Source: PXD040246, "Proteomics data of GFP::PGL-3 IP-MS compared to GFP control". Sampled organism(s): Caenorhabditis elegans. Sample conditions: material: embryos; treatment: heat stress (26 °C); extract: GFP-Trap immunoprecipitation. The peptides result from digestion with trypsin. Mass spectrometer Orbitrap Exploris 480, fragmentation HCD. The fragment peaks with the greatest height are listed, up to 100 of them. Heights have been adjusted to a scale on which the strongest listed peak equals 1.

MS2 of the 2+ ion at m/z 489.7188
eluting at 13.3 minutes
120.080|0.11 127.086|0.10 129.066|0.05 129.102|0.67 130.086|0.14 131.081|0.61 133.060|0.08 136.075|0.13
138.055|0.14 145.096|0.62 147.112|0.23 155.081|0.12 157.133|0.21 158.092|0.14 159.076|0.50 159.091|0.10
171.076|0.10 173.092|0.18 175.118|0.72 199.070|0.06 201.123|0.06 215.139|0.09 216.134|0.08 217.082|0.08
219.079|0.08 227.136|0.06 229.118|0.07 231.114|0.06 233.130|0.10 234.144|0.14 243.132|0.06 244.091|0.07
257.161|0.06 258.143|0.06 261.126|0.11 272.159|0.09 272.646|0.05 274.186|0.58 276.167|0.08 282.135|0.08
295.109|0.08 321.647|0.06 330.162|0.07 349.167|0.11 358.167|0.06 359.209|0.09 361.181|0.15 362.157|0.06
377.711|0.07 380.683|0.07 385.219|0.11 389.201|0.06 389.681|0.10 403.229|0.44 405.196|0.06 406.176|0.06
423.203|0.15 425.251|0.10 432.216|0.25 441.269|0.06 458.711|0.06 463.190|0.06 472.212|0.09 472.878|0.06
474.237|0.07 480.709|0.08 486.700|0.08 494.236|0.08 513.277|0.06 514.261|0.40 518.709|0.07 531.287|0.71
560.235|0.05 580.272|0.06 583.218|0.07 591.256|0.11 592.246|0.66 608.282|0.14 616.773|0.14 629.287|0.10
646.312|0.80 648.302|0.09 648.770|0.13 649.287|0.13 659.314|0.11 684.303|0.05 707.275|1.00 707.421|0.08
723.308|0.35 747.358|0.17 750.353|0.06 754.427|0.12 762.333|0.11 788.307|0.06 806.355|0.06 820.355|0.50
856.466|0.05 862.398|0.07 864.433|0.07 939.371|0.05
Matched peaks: {"175.118": "y1", "361.181": "y3", "432.216": "y4", "592.246": "y5", "707.275": "y6", "820.355": "y7", "159.076": "b2", "272.159": "b3", "158.092": "y1-17", "131.081": "a2", "480.709": "precursor-18^2+"}
Best candidate: SALDC(+57.02)AGER
Confidence: high
Elemental formula: C37H63N13O16S
Precursor mass error: -0.6 ppm
Matched intensity: 29%
Bond coverage: 6 of 8
Organism: Caenorhabditis elegans
Neutral mass: 977.423 Da
Order not fixed by the main ion series: S1-A2, G7-E8